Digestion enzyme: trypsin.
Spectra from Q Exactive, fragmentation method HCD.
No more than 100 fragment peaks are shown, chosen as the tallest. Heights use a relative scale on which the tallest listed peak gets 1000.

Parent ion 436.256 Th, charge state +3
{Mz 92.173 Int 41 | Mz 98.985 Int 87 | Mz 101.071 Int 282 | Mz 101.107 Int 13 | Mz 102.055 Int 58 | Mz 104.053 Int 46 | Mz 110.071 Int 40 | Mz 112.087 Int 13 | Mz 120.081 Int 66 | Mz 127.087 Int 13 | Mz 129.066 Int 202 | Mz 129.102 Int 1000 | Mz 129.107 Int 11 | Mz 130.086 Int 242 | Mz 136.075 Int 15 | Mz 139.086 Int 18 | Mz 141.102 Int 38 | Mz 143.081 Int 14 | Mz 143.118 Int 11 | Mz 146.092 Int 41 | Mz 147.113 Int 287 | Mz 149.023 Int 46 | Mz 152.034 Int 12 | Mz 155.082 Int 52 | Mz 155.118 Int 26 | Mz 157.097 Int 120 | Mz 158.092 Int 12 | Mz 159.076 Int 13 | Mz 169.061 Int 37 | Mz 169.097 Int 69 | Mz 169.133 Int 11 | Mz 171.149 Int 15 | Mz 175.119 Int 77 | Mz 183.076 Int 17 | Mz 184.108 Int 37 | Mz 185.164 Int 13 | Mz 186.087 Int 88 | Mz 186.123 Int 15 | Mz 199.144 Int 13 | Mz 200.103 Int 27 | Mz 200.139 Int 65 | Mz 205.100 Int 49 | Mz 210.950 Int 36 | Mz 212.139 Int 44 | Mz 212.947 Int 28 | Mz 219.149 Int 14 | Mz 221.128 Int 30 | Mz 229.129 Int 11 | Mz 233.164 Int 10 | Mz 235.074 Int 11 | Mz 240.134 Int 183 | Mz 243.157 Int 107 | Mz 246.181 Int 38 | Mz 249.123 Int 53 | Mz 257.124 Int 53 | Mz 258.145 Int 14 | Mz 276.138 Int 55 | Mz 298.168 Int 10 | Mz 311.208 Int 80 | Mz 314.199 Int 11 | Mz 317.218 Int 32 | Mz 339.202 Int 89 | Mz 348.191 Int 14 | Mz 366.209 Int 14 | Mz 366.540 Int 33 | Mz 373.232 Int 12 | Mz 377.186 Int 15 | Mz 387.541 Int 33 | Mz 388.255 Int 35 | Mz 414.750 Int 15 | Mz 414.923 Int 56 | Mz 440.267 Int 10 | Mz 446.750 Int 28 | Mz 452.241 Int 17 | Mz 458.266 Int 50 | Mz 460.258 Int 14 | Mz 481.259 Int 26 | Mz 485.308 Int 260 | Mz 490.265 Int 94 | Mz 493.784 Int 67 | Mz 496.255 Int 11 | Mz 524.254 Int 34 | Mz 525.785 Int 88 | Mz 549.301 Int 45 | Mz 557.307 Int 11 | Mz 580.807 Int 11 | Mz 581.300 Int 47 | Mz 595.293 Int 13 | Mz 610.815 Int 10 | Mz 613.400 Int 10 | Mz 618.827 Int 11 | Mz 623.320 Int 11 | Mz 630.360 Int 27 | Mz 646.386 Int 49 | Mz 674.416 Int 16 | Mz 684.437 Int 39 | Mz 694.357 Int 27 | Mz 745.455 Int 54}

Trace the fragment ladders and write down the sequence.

From precursor m/z 436.256 and charge 3+, the neutral mass comes to 1305.746 Da.

For the y series, read from the C-terminus and start from water plus a proton (19.018):
y1 147.113: +128.095 = K
y2 246.181: +99.068 = V
y3 317.218: +71.037 = A
y4 388.255: +71.037 = A
y5 485.308: +97.053 = P
y6 613.400: +128.092 = K
y7 684.437: +71.037 = A
From the end of the y ladder to the whole peptide (MH+): 622.32 = residues left unassigned

The b series is read from the N-terminus and starts from a proton (1.007):
b2 276.138: +275.131 = a gap that may be F + Q, or K + M(+15.99) (this step gives no order)
b3 377.186: +101.048 = T
b4 524.254: +147.068 = F
b5 623.320: +99.066 = V
b6 694.357: +71.037 = A

These steps get as far as [275.131]TFVAKPAAVK, leaving the gaps open.

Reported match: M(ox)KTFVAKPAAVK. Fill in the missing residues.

275.131: M(ox)K, 275.130 by calculation
Peptide mass: 1305.748 Da (calculated).

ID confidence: confident
Interpreted peaks: 129.102: y1-H2O, 147.113: y1, 485.308: y5, 130.086: y1-NH3, 240.134: int. PAA, 243.157: y5²⁺, 339.202: int. PAAV, 120.081: imm F, 414.923: prec-CH4SO³⁺, 276.138: b2, 104.053: imm M, 212.139: b2-CH4SO, 684.437: y7, 246.181: y2, 388.255: y4, 524.254: b4, 317.218: y3, 694.357: b6, 630.360: b6-CH4SO, 377.186: b3, 348.191: int. TFV, 460.258: b8²⁺, 101.107: imm K, 496.255: a4, 623.320: b5, 613.400: y6